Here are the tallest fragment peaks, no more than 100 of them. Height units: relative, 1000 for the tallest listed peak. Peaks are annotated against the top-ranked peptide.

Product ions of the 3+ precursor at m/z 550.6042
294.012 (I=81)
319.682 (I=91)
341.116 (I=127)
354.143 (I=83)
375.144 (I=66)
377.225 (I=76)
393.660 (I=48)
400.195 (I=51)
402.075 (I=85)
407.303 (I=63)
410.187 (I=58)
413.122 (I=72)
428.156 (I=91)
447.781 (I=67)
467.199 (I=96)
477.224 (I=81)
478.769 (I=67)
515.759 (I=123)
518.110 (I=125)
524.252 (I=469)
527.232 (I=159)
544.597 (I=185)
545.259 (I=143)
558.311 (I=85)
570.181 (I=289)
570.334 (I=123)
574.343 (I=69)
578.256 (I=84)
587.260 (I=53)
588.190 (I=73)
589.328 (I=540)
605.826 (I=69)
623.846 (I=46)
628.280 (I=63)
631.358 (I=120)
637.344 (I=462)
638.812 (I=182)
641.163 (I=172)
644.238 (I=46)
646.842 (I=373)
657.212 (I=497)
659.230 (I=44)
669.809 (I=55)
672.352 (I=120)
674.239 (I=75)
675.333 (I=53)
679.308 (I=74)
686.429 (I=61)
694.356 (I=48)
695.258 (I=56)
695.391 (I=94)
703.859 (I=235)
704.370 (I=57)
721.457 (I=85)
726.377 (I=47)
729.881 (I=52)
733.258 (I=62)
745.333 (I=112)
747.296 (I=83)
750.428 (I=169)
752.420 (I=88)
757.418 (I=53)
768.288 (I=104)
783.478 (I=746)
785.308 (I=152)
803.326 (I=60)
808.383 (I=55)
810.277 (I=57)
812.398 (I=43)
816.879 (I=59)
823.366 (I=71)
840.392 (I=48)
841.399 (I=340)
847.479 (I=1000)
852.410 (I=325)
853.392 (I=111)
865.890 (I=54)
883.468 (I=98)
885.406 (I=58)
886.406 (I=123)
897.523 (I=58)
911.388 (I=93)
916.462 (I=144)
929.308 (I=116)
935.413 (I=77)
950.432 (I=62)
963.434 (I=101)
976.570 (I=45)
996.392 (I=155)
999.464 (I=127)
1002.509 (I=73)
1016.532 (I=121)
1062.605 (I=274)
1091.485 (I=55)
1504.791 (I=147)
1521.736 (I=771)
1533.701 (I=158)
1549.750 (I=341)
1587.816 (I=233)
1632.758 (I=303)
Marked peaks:
377.225: y3 +VMK
524.252: y4 +M[Oxidation]
637.344: y5 +L
750.428: y6 +L
847.479: y7 +P
1062.605: y9 +SK
589.328: y10++ +D
646.842: y11++ +D
703.859: y12++ +N
1521.736: y13 +D
588.190: b5
803.326: b7 +SK
686.429: y6-CH4SO
783.478: y7-CH4SO
341.116: b3-NH3
570.181: b5-H2O
657.212: b6-H2O
785.308: b7-H2O
628.280: b11-H2O++
544.597: prec-H2O+++
570.334: int(PLLM[Oxidation]V)
Top candidate: QDNDDSKPLLM[Oxidation]VMK - 80%; QDNDDSKPLLMVM[Oxidation]K - 20%
Precursor neutral mass: 1648.791 Da

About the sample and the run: The biological source of the sample is Phytophthora nicotianae. Enzyme: trypsin. The peptides were measured on timsTOF Pro.